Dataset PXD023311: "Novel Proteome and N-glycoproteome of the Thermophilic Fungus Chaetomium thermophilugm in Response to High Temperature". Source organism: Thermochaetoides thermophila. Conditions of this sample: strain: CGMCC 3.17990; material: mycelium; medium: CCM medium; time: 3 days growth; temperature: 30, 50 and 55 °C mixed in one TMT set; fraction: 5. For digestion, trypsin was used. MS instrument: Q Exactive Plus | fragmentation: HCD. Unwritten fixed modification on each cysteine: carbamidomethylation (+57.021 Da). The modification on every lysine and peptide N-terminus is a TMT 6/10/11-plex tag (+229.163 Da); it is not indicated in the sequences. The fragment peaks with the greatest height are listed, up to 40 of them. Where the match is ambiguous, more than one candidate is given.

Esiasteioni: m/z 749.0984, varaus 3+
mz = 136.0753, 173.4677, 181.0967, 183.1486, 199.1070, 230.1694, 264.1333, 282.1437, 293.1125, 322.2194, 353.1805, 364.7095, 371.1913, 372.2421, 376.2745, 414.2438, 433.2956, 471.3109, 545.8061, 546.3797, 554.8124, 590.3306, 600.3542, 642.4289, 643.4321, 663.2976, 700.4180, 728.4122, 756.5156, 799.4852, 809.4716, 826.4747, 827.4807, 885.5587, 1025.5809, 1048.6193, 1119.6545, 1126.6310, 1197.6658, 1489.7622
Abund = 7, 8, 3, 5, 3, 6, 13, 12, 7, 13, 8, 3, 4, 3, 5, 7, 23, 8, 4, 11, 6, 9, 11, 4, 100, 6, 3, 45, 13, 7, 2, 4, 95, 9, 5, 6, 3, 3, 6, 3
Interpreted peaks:
y1	376.2745
y2	433.2956
y3	546.3797
y4	643.4321
y4^2	322.2194
y5	756.5156
y6	885.5587
y7	1048.6193
y8	1119.6545
b2	372.2421
b3	471.3109
b4	600.3542
b5	728.4122
b6	827.4807
b8	1025.5809
b9	1126.6310
b10	1197.6658
b12	1489.7622
b6-H2O	809.4716
a5	700.4180
a6	799.4852
internal PT-H2O	181.0967
internal PT	199.1070
internal YE	293.1125
internal PTTA	371.1913
internal PTTAYE	663.2976
immonium Y	136.0753
cleaved tag	230.1694
Proposed peptide: AAVEQVPTTAYELPLGK - 0.99
Molecular formula: C97[13C]8H171N21[15N]2O30 | Calculated mass: 2244.2771 Da | Precursor mass error: -1.7 ppm | Protein's organism: Chaetomium thermophilum | Order taken from the database: A1-A2, P7-T8